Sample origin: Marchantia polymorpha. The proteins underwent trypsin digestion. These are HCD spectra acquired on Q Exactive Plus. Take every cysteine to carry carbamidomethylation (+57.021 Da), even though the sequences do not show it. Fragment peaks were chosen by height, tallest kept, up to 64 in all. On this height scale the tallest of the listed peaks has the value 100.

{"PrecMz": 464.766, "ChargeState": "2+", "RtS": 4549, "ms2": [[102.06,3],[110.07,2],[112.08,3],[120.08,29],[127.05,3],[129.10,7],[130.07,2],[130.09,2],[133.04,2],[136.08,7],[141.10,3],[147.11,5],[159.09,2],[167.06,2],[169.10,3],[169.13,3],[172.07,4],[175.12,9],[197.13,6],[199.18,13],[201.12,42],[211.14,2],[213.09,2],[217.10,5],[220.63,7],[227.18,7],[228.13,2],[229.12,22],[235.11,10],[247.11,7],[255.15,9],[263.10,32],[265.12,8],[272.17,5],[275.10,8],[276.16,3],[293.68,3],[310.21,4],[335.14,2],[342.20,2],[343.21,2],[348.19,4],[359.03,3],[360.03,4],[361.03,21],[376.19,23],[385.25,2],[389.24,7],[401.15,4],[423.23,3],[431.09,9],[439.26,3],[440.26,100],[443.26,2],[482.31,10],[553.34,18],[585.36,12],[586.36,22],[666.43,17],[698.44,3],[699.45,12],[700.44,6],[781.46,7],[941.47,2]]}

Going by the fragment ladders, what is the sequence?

The uncharged mass of the precursor at m/z 464.766 (2+) is 927.517 Da.

We read the y series from the C-terminus, starting from water plus a proton (19.018):
y1 175.12: +156.10 = R
y2 272.17: +97.05 = P
y3 343.21: +71.04 = A
y4 440.26: +97.05 = P
y5 553.34: +113.08 = L/I
y6 666.43: +113.09 = L/I
y7 781.46: +115.03 = D
Going from the last y ion to the whole peptide (MH+): 147.06 = F

b series, reading in from the N-terminus, initial value a proton (1.007):
b2 263.10: +262.09 = a gap that fits D + F, or M + M (order open)
b3 376.19: +113.09 = L/I

FDLLPAPR is the matched peptide, and its calculated mass is 927.518 Da. Telling L from I takes more than these masses.

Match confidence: almost certain
Fragment assignments: 120.08 = imm F; 141.10 = PA-CO internal; 169.10 = PA internal; 175.12 = y1; 199.18 = LL-CO internal; 201.12 = DL-CO internal; 211.14 = LP internal; 220.63 = y4 2+; 227.18 = LL internal; 229.12 = DL internal; 235.11 = a2; 255.15 = y2-NH3; 263.10 = b2; 272.17 = y2; 342.20 = DLL internal; 343.21 = y3; 348.19 = a3; 376.19 = b3; 423.23 = y4-NH3; 439.26 = DLLP internal; 440.26 = y4; 553.34 = y5; 666.43 = y6; 781.46 = y7